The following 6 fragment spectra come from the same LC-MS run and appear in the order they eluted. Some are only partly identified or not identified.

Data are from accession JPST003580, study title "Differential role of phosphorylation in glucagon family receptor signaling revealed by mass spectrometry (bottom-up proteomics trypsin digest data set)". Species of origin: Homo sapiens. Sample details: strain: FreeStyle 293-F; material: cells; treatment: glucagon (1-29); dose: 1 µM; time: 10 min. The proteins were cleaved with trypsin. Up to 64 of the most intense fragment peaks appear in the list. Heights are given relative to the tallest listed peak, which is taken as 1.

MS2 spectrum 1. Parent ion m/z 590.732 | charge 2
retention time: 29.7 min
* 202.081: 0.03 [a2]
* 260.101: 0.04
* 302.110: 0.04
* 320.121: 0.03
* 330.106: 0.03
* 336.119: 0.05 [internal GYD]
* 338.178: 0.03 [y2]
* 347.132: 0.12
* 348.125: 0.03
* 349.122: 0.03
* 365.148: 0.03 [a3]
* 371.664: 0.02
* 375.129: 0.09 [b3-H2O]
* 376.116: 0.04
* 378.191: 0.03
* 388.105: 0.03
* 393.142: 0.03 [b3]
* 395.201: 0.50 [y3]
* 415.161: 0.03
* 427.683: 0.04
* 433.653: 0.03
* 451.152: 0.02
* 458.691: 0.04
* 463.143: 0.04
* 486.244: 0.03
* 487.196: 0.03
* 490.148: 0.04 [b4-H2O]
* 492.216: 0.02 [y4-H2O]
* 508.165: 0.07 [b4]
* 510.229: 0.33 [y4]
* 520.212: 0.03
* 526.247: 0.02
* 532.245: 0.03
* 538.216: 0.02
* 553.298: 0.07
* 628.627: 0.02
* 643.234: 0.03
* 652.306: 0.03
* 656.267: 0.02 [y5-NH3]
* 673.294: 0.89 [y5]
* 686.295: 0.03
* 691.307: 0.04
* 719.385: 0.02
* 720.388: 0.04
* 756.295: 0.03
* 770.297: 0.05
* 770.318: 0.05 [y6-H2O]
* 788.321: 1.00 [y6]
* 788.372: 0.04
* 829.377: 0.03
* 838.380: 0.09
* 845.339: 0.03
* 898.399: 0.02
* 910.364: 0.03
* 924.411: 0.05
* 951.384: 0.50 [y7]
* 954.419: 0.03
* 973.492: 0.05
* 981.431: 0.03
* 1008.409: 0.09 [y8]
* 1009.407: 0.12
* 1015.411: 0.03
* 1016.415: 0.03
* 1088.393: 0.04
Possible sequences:
  [Carbamidomethyl]-DGYDYDGYR	75%
  D[Carbamidomethyl]GYDYDGYR	15%

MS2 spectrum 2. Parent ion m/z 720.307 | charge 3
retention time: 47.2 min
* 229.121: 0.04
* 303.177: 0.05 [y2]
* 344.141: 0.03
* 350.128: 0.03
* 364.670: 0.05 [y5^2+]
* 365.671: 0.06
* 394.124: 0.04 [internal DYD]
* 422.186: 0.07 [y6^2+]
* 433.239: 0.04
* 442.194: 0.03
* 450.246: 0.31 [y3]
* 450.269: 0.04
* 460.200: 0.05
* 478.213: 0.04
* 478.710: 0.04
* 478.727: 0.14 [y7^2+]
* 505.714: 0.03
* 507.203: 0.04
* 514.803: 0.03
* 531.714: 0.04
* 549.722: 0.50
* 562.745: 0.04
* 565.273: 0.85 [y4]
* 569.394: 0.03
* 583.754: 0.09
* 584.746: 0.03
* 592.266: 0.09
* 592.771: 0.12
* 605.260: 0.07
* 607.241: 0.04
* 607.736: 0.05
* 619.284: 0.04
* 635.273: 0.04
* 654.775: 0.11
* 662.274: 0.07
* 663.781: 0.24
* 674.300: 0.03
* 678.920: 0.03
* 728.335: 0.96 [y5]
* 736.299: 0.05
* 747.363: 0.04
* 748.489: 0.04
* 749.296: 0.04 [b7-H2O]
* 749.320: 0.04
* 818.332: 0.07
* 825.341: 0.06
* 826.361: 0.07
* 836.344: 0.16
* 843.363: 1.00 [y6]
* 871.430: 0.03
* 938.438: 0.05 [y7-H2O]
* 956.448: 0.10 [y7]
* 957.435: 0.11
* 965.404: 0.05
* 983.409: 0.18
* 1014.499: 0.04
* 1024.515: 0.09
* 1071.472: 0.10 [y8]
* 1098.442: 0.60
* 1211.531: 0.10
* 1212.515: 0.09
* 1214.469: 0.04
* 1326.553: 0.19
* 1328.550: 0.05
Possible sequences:
  [Carbamidomethyl]-SAAEMYGSSFDLDYDFQR	25%
  SAAEM[Carbamidomethyl]YGSSFDLDYDFQR	10%
  something else	65%

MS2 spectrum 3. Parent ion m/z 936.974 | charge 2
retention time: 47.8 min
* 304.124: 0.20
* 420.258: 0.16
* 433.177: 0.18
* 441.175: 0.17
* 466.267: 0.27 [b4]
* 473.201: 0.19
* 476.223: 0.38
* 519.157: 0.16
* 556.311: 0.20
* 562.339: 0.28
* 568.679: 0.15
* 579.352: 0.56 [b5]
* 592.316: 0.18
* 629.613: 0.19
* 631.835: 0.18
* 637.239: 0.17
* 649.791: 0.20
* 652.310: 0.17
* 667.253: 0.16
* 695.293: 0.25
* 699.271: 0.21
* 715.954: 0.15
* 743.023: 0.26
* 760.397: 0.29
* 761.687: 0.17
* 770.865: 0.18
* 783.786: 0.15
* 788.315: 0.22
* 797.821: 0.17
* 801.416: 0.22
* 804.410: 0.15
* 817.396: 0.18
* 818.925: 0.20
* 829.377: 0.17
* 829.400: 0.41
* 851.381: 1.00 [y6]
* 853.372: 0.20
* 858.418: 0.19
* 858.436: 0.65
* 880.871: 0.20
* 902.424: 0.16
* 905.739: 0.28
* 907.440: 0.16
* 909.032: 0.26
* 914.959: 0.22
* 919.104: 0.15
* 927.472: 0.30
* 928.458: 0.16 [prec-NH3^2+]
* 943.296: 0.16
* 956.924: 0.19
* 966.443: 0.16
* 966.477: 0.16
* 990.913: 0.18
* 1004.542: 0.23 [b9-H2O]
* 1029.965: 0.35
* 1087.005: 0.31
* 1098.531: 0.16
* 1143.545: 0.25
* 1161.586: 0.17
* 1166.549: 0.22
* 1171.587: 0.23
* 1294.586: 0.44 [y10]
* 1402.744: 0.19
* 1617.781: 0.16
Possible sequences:
  [Carbamidomethyl]-TPPLLENSLPQC[Carbamidomethyl]YQR	40%
  something else	60%

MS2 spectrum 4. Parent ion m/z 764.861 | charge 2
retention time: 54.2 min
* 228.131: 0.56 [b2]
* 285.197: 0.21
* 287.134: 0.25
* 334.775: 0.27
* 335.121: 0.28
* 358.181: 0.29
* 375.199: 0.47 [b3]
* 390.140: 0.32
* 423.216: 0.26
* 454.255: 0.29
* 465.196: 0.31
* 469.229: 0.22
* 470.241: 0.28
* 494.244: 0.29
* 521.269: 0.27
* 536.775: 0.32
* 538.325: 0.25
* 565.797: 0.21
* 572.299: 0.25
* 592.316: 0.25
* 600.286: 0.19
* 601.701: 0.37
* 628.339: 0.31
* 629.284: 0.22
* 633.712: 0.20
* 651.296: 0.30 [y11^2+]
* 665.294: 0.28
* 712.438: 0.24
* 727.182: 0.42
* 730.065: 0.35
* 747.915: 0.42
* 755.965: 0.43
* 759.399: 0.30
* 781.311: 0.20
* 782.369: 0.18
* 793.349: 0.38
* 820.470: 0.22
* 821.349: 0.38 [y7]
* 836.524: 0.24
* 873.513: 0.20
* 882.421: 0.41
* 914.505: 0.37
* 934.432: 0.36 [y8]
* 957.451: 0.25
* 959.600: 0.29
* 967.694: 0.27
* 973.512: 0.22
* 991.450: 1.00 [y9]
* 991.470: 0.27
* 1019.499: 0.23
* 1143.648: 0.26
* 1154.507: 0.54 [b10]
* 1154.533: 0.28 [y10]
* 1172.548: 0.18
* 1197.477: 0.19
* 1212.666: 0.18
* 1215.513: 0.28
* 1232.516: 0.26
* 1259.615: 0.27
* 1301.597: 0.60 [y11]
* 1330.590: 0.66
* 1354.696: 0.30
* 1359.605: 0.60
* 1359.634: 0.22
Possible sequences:
  [Carbamidomethyl]-LGFYGLDESDLDK	70%
  something else	30%

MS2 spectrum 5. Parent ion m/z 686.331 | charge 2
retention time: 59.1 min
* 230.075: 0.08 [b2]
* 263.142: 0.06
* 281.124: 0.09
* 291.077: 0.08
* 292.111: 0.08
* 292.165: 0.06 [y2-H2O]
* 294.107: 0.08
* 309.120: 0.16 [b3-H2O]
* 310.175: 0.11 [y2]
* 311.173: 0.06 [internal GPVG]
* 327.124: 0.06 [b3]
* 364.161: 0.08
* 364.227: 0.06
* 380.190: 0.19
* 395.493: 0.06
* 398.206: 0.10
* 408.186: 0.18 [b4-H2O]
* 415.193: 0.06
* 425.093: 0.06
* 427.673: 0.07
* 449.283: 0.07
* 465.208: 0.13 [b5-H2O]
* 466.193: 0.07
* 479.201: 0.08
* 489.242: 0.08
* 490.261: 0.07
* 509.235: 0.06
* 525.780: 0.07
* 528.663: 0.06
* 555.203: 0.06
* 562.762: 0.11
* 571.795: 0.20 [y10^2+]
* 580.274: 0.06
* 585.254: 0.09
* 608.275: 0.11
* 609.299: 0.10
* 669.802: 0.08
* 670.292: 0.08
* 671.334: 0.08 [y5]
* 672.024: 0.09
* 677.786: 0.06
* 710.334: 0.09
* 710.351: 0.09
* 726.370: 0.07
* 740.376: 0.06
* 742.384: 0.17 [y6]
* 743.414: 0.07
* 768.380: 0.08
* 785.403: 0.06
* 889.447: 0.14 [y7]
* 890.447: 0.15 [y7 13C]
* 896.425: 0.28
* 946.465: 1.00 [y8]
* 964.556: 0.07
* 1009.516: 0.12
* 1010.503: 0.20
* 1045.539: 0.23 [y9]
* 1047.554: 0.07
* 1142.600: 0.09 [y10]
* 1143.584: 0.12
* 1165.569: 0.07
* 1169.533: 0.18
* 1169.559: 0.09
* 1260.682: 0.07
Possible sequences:
  [Carbamidomethyl]-DGPVGFADFVYK	55%
  D[Carbamidomethyl]GPVGFADFVYK	15%
  something else	30%

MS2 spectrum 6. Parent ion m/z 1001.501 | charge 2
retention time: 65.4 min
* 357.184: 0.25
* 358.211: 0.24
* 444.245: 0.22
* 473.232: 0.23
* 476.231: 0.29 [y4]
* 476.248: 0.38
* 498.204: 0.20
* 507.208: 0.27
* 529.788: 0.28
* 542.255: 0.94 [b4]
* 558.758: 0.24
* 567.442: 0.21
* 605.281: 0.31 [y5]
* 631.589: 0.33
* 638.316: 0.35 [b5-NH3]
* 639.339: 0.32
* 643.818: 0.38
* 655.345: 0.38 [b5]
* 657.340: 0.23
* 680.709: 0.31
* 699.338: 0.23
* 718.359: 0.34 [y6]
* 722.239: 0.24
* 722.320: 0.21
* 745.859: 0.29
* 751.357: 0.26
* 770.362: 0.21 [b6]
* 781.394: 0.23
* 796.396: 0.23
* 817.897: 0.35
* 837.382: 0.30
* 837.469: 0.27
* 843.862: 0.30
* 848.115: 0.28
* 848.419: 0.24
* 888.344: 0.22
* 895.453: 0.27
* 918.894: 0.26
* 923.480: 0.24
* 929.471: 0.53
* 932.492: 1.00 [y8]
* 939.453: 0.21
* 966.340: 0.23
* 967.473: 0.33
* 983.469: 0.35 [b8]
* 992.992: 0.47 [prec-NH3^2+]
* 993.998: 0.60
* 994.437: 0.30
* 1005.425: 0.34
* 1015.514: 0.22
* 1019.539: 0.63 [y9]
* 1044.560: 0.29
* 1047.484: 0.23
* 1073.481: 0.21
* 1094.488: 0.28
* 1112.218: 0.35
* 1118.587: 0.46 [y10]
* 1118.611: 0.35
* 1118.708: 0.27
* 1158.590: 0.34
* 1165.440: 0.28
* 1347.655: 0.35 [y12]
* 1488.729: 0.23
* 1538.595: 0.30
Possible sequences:
  [Carbamidomethyl]-LQNELDNVSTLLEEAEK	75%
  something else	25%